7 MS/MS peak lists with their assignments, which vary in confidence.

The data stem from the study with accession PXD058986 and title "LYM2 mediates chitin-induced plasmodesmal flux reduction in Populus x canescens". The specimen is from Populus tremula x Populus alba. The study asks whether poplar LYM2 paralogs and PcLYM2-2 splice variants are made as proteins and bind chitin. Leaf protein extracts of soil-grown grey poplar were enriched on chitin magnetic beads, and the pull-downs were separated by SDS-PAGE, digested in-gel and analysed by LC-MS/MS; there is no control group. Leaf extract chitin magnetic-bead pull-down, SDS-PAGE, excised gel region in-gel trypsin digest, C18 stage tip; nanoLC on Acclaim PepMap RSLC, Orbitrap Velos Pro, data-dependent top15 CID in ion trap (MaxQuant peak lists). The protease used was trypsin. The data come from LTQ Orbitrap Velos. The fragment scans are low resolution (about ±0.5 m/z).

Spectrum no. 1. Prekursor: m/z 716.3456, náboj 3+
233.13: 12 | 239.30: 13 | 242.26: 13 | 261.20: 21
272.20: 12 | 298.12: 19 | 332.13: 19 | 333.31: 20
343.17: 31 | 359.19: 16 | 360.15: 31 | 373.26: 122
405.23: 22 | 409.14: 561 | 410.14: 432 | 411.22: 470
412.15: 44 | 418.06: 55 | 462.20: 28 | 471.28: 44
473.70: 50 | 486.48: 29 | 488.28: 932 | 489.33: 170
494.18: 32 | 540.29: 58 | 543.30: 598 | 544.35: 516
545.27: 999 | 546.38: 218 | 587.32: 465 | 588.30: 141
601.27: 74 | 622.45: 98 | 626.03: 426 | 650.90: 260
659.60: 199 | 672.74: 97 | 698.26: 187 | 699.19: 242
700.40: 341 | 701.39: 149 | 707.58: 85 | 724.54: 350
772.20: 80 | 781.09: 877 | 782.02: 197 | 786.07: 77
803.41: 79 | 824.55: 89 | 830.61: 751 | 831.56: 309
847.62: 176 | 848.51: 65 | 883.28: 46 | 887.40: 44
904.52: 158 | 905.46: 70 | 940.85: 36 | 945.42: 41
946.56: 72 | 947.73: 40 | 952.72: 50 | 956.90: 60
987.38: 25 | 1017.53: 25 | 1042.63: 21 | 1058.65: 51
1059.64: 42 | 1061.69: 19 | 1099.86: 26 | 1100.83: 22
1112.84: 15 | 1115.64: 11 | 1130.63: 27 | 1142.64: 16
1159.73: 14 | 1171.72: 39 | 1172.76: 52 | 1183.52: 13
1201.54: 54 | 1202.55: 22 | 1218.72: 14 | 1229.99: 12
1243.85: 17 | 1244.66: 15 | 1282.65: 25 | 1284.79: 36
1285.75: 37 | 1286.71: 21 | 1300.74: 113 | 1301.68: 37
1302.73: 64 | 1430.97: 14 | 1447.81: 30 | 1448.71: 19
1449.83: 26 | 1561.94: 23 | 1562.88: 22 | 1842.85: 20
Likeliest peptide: not identified
Precursor neutral mass: 2146.015 Da

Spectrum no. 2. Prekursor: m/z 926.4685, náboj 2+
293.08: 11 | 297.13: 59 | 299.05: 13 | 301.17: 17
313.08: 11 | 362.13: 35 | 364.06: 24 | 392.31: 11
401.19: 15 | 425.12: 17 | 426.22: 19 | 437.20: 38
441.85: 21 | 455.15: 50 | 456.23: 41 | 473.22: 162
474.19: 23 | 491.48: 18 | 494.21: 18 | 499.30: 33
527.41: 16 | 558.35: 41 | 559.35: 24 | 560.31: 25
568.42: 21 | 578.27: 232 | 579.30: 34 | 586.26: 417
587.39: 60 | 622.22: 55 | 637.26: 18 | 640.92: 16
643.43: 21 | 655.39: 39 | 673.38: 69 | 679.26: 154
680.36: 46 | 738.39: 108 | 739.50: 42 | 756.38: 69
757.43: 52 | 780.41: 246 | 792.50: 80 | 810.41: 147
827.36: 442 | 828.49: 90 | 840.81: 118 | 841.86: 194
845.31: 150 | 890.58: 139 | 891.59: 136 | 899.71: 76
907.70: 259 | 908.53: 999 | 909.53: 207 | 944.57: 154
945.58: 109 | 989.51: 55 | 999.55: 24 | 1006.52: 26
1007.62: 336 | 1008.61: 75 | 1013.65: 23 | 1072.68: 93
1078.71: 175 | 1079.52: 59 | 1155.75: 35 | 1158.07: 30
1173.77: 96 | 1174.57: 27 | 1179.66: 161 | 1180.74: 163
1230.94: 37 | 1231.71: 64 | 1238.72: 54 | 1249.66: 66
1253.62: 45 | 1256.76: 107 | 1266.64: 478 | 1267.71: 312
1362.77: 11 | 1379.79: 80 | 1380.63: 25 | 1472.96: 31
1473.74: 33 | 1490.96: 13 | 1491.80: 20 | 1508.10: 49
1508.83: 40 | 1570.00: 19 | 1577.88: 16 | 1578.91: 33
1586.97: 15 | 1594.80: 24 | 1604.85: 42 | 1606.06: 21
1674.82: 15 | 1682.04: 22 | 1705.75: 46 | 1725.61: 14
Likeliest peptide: (+57.02)-LSSQISTAVQTTSENTK 45%; alternatively (+57.02)-LSSQLSTAVQTTSENTK 45%
Precursor neutral mass: 1850.922 Da
Peak labels (best match): y8 at 908.53 | y12 at 1266.64 | b8-H2O at 827.36 | b5 at 586.26 | y9 at 1007.62 | y12 iso1 at 1267.71 | y7 at 780.41 | y5 at 578.27 | y8 iso1 at 909.53 | y16 2+ at 841.86 | y10 at 1078.71 | b4 at 473.22 | y11 at 1179.66 | b9 at 944.57 | y6 at 679.26 | b8 at 845.31 | y8-H2O at 890.58 | b9 iso1 at 945.58 | b12-H2O at 1256.76 | b11 at 1173.77 | b10 at 1072.68 | y13 at 1379.79 | y9 iso1 at 1008.61 | b7-H2O at 756.38 | b6 at 673.38 | y12-NH3 at 1249.66 | b5 iso1 at 587.39 | y10 iso1 at 1079.52 | y9-H2O at 989.51 | b16 at 1705.75 | y6 iso1 at 680.36 | b15 at 1604.85 | a5 at 558.35 | b6-H2O at 655.39 | y3 at 362.13 | b11-H2O at 1155.75 | y5 iso1 at 579.30 | b14-NH3 at 1473.74 | y13 iso1 at 1380.63 | y5-H2O at 560.31 | y15 at 1594.80 | y16 at 1682.04 | b5-H2O at 568.42

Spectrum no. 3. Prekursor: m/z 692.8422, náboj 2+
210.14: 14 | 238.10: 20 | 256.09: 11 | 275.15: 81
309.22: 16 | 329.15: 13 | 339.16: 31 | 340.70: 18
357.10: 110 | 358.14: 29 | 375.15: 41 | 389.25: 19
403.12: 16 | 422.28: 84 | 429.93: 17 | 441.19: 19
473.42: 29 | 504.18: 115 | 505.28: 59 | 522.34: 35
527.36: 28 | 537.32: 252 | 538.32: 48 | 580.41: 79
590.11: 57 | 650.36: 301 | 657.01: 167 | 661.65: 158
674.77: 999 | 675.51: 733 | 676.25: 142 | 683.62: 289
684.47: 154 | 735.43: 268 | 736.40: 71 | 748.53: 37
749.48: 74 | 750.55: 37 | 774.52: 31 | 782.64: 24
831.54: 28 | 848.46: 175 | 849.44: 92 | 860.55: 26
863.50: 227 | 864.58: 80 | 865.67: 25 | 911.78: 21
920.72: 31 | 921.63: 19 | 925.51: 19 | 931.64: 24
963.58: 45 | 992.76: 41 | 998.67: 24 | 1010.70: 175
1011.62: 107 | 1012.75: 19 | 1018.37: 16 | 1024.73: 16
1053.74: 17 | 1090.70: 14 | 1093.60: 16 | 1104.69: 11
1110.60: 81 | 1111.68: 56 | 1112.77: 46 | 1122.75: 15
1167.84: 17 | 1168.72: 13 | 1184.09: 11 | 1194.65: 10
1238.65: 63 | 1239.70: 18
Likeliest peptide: (+27.99)-GSTTFNVLDFGAK 75%; alternatively GS(+27.99)TTFNVLDFGAK 10%; alternatively anything else 15%
Precursor neutral mass: 1383.670 Da
Peak labels (best match): y6 at 650.36 | b7 at 735.43 | y5 at 537.32 | y8 at 863.50 | b8 at 848.46 | y9 at 1010.70 | b5-H2O at 504.18 | b4-H2O at 357.10 | y9 iso1 at 1011.62 | b8 iso1 at 849.44 | y4 at 422.28 | b10 at 1110.60 | y3 at 275.15 | y8 iso1 at 864.58 | y7 at 749.48 | b7 iso1 at 736.40 | b12 at 1238.65 | y5 iso1 at 538.32 | b9 at 963.58 | b4 at 375.15 | y7 iso1 at 750.55 | b5 at 522.34 | b8-NH3 at 831.54 | b12 iso1 at 1239.70

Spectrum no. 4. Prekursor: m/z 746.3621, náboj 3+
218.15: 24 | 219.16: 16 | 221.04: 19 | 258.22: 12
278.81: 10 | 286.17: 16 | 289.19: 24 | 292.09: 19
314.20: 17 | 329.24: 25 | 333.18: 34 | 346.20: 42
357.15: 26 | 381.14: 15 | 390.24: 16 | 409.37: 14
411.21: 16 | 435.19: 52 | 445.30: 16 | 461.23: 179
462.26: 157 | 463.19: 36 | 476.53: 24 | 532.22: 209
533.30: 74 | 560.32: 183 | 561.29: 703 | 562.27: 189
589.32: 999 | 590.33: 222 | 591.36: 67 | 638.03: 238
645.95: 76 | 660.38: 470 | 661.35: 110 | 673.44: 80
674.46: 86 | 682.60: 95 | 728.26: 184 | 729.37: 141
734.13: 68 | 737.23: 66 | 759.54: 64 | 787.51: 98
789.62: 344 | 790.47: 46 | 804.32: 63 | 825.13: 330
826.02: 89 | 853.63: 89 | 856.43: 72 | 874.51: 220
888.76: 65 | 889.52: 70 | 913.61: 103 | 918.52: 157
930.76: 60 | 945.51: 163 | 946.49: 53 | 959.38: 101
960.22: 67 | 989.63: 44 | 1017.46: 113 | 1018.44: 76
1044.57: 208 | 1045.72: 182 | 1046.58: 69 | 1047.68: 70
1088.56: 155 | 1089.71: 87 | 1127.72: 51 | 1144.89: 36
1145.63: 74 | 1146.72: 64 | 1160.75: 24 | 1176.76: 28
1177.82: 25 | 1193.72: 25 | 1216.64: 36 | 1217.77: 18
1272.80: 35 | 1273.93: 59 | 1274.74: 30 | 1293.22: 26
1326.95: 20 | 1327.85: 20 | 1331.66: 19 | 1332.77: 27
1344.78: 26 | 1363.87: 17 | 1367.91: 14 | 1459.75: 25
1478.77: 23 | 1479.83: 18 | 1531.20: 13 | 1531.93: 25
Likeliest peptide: (+57.02)-FQEVPETGVTFADVAGADQAK 75%; alternatively anything else 25%
Precursor neutral mass: 2236.064 Da
Peak labels: y6 at 589.32 | b4 at 561.29 | y7 at 660.38 | b14 2+ at 789.62 | b15 2+ at 825.13 | b11-H2O 2+ or y13-H2O 2+ at 638.03 | y6 iso1 at 590.33 | y9 at 874.51 | y5 at 532.22 | b9 at 1044.57 | b4 iso1 at 562.27 | y4 at 461.23 | b8 or y10 at 945.51 | y20 2+ at 1017.46 | y7 iso1 at 661.35 | b6 at 787.51 | b12 2+ at 682.60 | b16 2+ at 853.63 | b12-H2O 2+ at 673.44 | b10 at 1145.63 | y9-H2O at 856.43 | y8 at 759.54 | b10 iso1 at 1146.72 | y3 at 346.20 | b2 at 333.18 | y12 at 1193.72 | y3-NH3 at 329.24 | y2 at 218.15 | b13 at 1478.77 | b13 iso1 at 1479.83

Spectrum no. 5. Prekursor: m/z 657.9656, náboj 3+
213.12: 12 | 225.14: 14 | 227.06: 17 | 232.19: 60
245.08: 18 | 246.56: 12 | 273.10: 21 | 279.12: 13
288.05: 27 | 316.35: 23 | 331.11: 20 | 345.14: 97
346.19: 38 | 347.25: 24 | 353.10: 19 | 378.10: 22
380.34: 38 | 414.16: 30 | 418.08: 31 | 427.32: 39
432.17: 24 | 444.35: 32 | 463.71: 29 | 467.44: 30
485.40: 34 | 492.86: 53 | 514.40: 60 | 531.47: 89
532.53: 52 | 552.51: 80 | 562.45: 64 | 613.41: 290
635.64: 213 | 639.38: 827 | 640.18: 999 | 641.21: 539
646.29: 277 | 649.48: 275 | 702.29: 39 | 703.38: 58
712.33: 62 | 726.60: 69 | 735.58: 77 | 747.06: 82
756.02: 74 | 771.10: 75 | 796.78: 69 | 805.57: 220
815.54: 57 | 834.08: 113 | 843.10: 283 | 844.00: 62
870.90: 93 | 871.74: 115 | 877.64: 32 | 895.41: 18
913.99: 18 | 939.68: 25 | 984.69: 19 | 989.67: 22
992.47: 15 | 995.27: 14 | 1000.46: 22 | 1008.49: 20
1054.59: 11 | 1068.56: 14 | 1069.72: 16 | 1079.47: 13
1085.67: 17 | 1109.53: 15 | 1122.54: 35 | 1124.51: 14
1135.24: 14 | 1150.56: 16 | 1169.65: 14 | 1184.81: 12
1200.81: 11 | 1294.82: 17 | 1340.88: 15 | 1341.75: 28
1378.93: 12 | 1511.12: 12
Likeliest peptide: (+27.99)-C(+57.02)VGSAEDM(+15.99)IDFATSVLGR 85%; alternatively anything else 15%
Error: +1.8 ppm
Precursor neutral mass: 1970.875 Da
Peak labels: y11 2+ at 613.41 | y16 2+ at 843.10 | b15-H2O 2+ or y15-H2O 2+ at 805.57 | b11 2+ at 635.64 | y16-H2O 2+ at 834.08 | y3 or b3 at 345.14 | b16 2+ at 870.90 | y5 or y10-NH3 2+ at 531.47 | b7 at 747.06 | b10-H2O 2+ at 552.51 | y13 2+ at 735.58 | y14 2+ at 771.10 | b13-H2O 2+ at 712.33 | y2 at 232.19 | y7 at 703.38 | y4-NH3 at 427.32 | b10 at 1122.54 | y4 at 444.35 | b4-H2O at 414.16 | b2 at 288.05 | b4 at 432.17

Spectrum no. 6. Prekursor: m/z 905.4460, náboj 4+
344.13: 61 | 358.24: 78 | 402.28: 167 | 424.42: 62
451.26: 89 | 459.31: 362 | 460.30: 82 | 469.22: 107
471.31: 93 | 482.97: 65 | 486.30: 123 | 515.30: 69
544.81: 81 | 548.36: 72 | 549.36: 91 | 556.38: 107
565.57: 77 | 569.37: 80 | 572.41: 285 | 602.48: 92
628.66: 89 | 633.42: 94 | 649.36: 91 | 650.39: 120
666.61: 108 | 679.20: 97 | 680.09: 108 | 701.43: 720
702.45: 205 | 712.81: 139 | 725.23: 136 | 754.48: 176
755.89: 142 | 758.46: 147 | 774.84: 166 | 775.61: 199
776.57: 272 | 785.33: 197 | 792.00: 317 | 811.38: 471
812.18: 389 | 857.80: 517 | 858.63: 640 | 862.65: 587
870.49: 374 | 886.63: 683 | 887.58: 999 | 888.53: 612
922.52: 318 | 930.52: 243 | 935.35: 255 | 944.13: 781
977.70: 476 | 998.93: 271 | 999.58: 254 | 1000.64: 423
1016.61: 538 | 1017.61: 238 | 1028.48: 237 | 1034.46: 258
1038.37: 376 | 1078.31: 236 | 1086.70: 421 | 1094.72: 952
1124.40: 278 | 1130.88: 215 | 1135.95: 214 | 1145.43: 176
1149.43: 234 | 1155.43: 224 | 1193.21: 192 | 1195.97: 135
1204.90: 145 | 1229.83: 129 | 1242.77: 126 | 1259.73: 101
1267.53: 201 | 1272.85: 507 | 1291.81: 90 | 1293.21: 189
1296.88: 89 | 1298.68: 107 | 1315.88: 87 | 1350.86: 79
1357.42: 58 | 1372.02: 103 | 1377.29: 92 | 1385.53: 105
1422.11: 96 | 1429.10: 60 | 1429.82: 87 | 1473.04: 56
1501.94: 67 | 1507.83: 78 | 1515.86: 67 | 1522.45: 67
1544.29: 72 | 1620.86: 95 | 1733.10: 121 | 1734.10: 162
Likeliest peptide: QSQAAPFTVAEQIM(+15.99)TIYTGTN(+0.98)GYLDSLEIGQVR 80%; alternatively anything else 20%
Precursor neutral mass: 3617.755 Da
Peak labels: y17 2+ at 944.13 | y6 at 701.43 | y16 2+ at 862.65 | y9 at 1016.61 | y18 2+ at 1000.64 | y4 at 459.31 | y5 at 572.41 | b18 2+ at 998.93 | b9 at 930.52 | y9 iso1 at 1017.61 | b20 2+ at 1078.31 | b21 2+ at 1135.95 | y6 iso1 at 702.45 | b24-H2O 2+ at 1293.21 | y3 at 402.28 | b5 at 486.30 | b16 at 1733.10 | b5-NH3 at 469.22 | y8 2+ at 451.26 | y4 iso1 at 460.30 | b25-H2O 2+ at 1350.86 | y10 2+ at 565.57 | b3 at 344.13

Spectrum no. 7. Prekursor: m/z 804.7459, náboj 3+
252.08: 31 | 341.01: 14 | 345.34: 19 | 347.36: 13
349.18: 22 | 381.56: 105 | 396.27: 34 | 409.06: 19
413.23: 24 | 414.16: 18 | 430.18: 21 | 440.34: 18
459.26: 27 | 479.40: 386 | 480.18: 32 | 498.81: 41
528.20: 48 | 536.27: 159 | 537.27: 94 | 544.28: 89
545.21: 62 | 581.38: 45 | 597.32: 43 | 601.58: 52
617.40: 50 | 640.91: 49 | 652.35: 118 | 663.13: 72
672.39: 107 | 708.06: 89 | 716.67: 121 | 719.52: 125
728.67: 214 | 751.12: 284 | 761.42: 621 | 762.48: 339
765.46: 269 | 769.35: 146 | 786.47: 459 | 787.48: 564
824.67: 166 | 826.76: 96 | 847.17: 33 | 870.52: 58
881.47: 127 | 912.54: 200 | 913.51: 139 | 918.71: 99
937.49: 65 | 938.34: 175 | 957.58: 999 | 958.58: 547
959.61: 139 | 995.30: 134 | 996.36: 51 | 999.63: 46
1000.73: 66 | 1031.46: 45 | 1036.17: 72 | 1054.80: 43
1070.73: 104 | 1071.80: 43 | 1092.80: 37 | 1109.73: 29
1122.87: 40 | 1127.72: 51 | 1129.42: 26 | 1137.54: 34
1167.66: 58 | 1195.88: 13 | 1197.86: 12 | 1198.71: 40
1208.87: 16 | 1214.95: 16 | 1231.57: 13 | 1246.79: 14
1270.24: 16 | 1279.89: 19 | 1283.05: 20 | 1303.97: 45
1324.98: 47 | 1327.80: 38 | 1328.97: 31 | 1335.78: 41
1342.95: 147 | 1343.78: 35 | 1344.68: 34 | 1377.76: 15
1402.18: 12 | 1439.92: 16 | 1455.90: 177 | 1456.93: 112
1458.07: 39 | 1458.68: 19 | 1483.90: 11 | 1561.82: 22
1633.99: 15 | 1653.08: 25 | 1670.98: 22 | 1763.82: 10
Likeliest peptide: (+27.99)-TFFNNLFSQSQLPVPEFLQK 85%; alternatively anything else 15%
Error: -0.1 ppm
Precursor neutral mass: 2411.216 Da
Peak labels: y8 at 957.58 | y6 at 761.42 | y8 iso1 at 958.58 | y8 2+ at 479.40 | y6 iso1 at 762.48 | y13 2+ at 751.12 | b6 at 765.46 | b12 2+ at 728.67 | b7 at 912.54 | b12 at 1455.90 | y16 2+ at 938.34 | y14 2+ at 824.67 | y9 2+ at 536.27 | b7 iso1 at 913.51 | y17 2+ at 995.30 | y15 2+ at 881.47 | b12-H2O 2+ at 719.52 | b5 at 652.35 | b12 iso1 at 1456.93 | y6 2+ at 381.56 | y9 at 1070.73 | b14 2+ at 826.76 | b11-H2O 2+ at 663.13 | b9 at 1127.72 | b8 at 999.63 | y9 iso1 at 1071.80 | y10 at 1198.71 | a3 at 396.27 | b9-H2O at 1109.73